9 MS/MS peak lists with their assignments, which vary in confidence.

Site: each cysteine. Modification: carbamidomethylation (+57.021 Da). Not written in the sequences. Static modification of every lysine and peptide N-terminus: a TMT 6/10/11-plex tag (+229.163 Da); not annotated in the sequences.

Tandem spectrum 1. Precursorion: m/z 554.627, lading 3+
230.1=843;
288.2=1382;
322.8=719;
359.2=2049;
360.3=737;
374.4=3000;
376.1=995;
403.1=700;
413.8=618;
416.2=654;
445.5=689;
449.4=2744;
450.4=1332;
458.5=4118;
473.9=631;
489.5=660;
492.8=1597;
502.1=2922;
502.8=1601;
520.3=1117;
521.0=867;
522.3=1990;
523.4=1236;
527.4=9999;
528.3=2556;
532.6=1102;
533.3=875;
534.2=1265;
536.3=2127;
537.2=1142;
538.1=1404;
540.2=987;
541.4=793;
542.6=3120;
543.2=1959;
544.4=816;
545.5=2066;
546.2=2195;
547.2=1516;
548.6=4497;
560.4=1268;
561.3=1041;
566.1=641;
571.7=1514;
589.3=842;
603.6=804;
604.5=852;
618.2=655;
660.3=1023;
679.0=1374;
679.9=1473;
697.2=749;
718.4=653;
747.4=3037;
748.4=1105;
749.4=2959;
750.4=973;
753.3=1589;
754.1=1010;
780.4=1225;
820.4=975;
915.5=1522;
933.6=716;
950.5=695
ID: SGSGAASPTGSAVDIR (99%)
Formula: C65[13C]4H117N20[15N]O26
Assignments: y2 (288.2) | b2 (374.4) | y3 (403.1) | b8-H2O²⁺ (413.8) | y9²⁺ (458.5) | b10-H2O²⁺ or y10-H2O²⁺ (492.8) | b11²⁺ (545.5) | precursor-H2O³⁺ (548.6) | b5 (589.3) | y6 or b6 (660.3) | b14-H2O²⁺ (679.0) | b7 (747.4) | b7 13C (748.4) | y9 (915.5)

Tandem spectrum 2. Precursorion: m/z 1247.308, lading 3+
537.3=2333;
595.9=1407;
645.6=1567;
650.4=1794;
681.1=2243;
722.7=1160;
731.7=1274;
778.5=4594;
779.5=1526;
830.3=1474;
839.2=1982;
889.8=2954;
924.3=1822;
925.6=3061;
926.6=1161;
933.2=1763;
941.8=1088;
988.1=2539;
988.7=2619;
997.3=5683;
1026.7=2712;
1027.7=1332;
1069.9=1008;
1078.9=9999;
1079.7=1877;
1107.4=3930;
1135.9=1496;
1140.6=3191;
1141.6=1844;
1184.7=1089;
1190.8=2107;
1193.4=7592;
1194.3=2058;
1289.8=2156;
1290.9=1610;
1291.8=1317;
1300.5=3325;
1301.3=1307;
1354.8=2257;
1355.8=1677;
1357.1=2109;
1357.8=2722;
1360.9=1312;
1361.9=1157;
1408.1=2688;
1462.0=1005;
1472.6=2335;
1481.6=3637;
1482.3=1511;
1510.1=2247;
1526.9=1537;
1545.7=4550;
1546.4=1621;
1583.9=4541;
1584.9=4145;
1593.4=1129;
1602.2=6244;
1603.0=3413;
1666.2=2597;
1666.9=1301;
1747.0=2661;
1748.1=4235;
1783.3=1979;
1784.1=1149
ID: TKEEMIVATSQ[Deamidated]TSQYGGDLTNTFGAIQYAR (45%) / TKEEMIVATSQTSQ[Deamidated]YGGDLTNTFGAIQYAR (30%) / TKEEMIVATSQTSQYGGDLTNTFGAIQYAR via the M+1 peak (10%)
Deamidation and a 13C precursor both add about 1 Da.
Assignments for the leading candidate: y4 (537.3) | b6²⁺ (595.9) | b7²⁺ (645.6) | y5 (650.4) | b8²⁺ (681.1) | b9²⁺ (731.7) | y7 (778.5) | y7 13C (779.5) | y8 (925.6) | y8 13C (926.6) | y9 (1026.7) | y9 13C (1027.7) | b15²⁺ (1078.9) | b16²⁺ (1107.4) | y10 (1140.6) | y10 13C (1141.6) | b18-H2O²⁺ (1184.7) | y22²⁺ or b6 (1190.8) | b18²⁺ (1193.4) | b7 (1289.8) | b7 13C (1290.9) | b20²⁺ (1300.5) | y12 (1354.8) | y12 13C (1355.8) | b21²⁺ (1357.8) | b8 (1360.9) | b8 13C (1361.9) | b22²⁺ (1408.1) | b9 (1462.0) | b23²⁺ (1481.6) | y14 (1526.9) | b25²⁺ (1545.7) | y15 (1583.9) | y15 13C (1584.9) | b26-H2O²⁺ (1593.4) | b26²⁺ (1602.2) | y16 (1747.0) | b28²⁺ (1748.1) | b29²⁺ (1783.3)

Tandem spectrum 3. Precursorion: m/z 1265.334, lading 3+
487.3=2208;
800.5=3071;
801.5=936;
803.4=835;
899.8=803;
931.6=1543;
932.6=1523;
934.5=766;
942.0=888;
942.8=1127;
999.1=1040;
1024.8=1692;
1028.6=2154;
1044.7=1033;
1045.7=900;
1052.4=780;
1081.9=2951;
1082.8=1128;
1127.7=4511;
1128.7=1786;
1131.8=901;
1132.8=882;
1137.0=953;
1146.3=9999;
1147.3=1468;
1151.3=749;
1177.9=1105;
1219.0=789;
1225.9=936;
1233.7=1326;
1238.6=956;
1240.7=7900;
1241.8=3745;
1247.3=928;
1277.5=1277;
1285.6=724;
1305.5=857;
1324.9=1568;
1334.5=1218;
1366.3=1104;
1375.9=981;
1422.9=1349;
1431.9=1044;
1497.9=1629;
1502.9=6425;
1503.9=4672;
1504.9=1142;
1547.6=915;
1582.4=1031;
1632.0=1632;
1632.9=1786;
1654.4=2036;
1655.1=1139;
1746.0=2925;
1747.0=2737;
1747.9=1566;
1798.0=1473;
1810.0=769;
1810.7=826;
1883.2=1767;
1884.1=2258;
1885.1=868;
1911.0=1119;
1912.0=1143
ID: GSIPTDVEVLPTETEIHN[Deamidated]EPFLTLWLTQVER (75%) / GSIPTDVEVLPTETEIHNEPFLTLWLTQ[Deamidated]VER (10%)
These differ only in where the modification sits.
Assignments for the leading candidate: b3 (487.3) | b6 (800.5) | b6 13C (801.5) | b15²⁺ (899.8) | y7 (931.6) | y15²⁺ (942.8) | y16²⁺ or y25³⁺ (999.1) | b17²⁺ (1024.8) | b8 (1028.6) | y8 (1044.7) | b9 (1127.7) | b19²⁺ (1146.3) | b10 (1240.7) | b10 13C (1241.8) | y21²⁺ (1277.5) | y22²⁺ (1334.5) | b23²⁺ (1375.9) | y25²⁺ (1497.9) | y12 (1502.9) | y12 13C (1503.9) | y13 (1632.0) | y28²⁺ (1654.4) | y14 (1747.0) | y14 13C (1747.9) | b15 (1798.0) | b30²⁺ (1810.7) | y15 (1884.1) | y15 13C (1885.1) | b16 (1911.0) | b16 13C (1912.0)

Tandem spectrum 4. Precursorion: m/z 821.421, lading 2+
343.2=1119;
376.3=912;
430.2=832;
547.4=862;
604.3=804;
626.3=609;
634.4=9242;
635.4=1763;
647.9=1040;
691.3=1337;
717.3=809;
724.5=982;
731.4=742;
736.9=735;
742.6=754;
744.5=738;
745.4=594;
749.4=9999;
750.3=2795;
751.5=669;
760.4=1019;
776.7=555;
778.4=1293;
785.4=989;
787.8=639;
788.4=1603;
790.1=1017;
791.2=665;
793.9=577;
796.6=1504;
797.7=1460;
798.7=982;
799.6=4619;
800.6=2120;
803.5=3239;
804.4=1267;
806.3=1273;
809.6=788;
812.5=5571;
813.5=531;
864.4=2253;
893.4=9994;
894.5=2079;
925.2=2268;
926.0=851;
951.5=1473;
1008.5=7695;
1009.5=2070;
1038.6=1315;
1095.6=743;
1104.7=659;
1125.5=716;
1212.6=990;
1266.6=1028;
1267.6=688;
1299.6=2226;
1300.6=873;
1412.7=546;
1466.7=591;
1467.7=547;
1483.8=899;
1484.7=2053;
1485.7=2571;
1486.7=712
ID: LSSSSSN[Deamidated]DSGNK (99%)
Formula: C60[13C]8H114N16[15N]2O28
Assignments: b1 (343.2) | y1 (376.3) | b2 (430.2) | y3 (547.4) | b4 (604.3) | y4 (634.4) | y4 13C (635.4) | b5 (691.3) | y5-H2O (731.4) | y5 (749.4) | y5 13C (750.3) | b6-H2O (760.4) | b6 (778.4) | precursor-H2O²⁺ (812.5) | y6 (864.4) | b7 (893.4) | b7 13C (894.5) | y7 (951.5) | b8 (1008.5) | b8 13C (1009.5) | y8 (1038.6) | b9 (1095.6) | y9 (1125.5) | y10 (1212.6) | b11 (1266.6) | b11 13C (1267.6) | y11 (1299.6) | y11 13C (1300.6)

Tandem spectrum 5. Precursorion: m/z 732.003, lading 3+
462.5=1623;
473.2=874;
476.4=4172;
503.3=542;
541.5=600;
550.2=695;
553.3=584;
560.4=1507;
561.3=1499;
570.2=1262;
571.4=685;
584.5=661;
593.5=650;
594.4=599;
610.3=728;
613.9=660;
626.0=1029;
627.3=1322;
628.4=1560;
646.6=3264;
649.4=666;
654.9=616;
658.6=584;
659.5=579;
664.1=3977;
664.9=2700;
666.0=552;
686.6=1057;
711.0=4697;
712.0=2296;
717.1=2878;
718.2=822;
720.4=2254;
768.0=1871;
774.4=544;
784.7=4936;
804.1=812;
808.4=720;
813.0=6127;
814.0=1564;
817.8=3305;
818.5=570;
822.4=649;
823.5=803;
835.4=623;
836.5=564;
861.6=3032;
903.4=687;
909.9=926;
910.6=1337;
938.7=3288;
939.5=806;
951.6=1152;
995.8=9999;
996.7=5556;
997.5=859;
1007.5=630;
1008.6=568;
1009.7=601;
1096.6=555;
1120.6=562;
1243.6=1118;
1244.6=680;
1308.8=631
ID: HGHFGWPGWEM[Oxidation]GPPGNW (99%)
Formula: C101[13C]4H133N26[15N]O24S
Assignments: y4 (473.2) | b6²⁺ (476.4) | y5 (570.2) | y6-NH3 (610.3) | b15³⁺ (626.0) | y6 (627.3) | b9²⁺ (646.6) | b16³⁺ (664.1) | b10²⁺ (711.0) | y7 (774.4) | b11²⁺ (784.7) | b12-H2O²⁺ (804.1) | b12²⁺ (813.0) | b13²⁺ (861.6) | y8 (903.4) | b14²⁺ (909.9) | b15²⁺ (938.7) | b6 (951.6) | b16²⁺ (995.8) | y11 (1243.6) | y11 13C (1244.6)

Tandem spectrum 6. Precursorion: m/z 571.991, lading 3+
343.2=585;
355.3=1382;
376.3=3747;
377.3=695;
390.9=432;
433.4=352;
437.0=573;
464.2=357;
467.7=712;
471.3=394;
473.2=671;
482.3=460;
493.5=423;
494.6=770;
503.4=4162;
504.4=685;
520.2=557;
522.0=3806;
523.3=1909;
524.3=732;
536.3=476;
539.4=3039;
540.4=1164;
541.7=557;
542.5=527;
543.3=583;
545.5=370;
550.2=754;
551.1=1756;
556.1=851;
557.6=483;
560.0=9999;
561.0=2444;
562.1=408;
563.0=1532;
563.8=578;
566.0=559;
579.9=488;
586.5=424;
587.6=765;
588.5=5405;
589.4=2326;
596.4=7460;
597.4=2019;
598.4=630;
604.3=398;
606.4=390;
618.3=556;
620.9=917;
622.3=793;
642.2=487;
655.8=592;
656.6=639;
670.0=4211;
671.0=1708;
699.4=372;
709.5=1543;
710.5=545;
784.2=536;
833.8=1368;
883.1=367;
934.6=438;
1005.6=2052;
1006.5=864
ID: LSQNN[Deamidated]FALGYK (50%) / LSQN[Deamidated]NFALGYK (40%) / LSQ[Deamidated]NNFALGYK (5%)
These differ only in where the modification sits.
Assignments for the leading candidate: b1 (343.2) | y4²⁺ (355.3) | y1 (376.3) | y1 13C (377.3) | y5²⁺ (390.9) | b7²⁺ (503.4) | y7²⁺ (522.0) | y2 (539.4) | b8²⁺ (560.0) | b9²⁺ (588.5) | y3 (596.4) | y3 13C (597.4) | b10²⁺ (670.0) | y4 (709.5) | y4 13C (710.5) | b6 (934.6) | b7 (1005.6) | b7 13C (1006.5)

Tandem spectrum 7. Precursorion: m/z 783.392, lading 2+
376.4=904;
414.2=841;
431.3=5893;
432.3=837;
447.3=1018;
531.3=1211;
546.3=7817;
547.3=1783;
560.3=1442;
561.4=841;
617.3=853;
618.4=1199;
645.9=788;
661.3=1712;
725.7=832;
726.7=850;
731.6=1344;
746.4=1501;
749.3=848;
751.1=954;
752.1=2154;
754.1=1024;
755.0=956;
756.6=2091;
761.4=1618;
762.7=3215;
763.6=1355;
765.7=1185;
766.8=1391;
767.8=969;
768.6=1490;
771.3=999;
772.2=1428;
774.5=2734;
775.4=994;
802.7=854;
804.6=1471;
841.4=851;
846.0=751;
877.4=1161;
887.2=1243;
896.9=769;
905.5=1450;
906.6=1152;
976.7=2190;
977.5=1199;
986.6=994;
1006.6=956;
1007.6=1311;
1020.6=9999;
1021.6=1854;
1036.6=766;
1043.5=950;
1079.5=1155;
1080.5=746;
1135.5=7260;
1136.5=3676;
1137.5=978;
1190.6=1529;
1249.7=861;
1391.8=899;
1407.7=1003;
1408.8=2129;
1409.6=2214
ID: SLTSWTN[Deamidated]DQGAR (99%)
Formula: C63[13C]4H105N18[15N]O24
Assignments: y4-NH3 (414.2) | y4 (431.3) | y4 13C (432.3) | b3 (531.3) | y5 (546.3) | y5 13C (547.3) | b4 (618.4) | y6 (661.3) | precursor-H2O²⁺ (774.5) | b5 (804.6) | b6 (905.5) | b7 (1020.6) | b7 13C (1021.6) | b8 (1135.5) | y10 (1136.5) | y10 13C (1137.5) | y11 (1249.7) | b11 (1391.8)

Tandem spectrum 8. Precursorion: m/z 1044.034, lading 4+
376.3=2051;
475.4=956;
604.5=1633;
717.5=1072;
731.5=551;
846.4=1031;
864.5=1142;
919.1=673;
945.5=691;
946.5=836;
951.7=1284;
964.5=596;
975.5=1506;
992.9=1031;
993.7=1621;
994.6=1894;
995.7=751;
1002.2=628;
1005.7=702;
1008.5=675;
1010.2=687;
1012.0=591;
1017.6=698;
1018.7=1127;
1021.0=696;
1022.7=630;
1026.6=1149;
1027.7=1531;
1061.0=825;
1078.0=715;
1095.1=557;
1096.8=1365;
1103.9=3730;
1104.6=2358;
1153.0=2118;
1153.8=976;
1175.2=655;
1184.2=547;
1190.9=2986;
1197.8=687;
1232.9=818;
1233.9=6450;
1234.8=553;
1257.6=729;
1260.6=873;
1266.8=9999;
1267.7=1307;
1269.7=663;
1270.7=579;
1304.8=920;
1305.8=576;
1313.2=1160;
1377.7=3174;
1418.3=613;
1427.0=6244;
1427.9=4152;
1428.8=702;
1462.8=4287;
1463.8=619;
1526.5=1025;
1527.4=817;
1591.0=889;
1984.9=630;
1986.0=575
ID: N[Deamidated]FTQGLVEDAPDGSDASQLLHQAEVAQQEFLEVK (50%) / NFTQ[Deamidated]GLVEDAPDGSDASQLLHQAEVAQQEFLEVK (10%) / NFTQGLVEDAPDGSDASQLLHQ[Deamidated]AEVAQQEFLEVK (10%) / NFTQGLVEDAPDGSDASQ[Deamidated]LLHQAEVAQQEFLEVK (10%)
These differ only in where the modification sits.
Assignments for the leading candidate: y1 (376.3) | y2 (475.4) | y3 (604.5) | y4 (717.5) | y5 (864.5) | y6 (993.7) | y28³⁺ (1095.1) | y7-NH3 (1104.6) | b23²⁺ (1313.2) | b24²⁺ (1377.7) | b25-H2O²⁺ (1418.3) | b25²⁺ (1427.0) | b26²⁺ (1462.8) | b28²⁺ (1591.0)

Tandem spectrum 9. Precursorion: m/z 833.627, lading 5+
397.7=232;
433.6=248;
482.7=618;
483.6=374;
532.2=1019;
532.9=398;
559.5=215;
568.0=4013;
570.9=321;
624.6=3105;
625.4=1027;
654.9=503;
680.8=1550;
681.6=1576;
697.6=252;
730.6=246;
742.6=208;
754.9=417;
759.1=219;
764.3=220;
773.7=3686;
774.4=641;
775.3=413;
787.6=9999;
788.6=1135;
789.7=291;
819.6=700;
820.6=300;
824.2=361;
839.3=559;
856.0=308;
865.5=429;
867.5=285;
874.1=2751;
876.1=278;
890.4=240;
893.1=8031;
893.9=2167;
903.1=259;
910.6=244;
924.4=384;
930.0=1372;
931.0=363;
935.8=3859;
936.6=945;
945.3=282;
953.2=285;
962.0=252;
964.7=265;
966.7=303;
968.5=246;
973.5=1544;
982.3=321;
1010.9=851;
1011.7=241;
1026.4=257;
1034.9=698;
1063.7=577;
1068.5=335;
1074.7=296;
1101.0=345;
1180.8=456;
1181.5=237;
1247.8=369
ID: LPQPEAVVALLQGMQPDGEGPVAPGGWHN[Deamidated]GPHAPWAPR (70%)
Assignments: b8²⁺ (532.2) | b9²⁺ (568.0) | b10²⁺ (624.6) | b13²⁺ (773.7) | y23³⁺ (787.6) | b6 (865.5) | y25³⁺ (874.1) | y26³⁺ (893.1) | y27³⁺ (935.8) | b7 (964.7) | y29³⁺ (1010.9) | b8 (1063.7) | y21²⁺ (1074.7) | b10 (1247.8)

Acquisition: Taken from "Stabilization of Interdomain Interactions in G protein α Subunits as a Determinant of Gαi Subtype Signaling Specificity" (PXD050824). Organism of origin: Homo sapiens. The peptides result from digestion with trypsin. Instrument: Orbitrap Fusion (fragmentation by CID). Fragment m/z values are accurate only to about 0.5.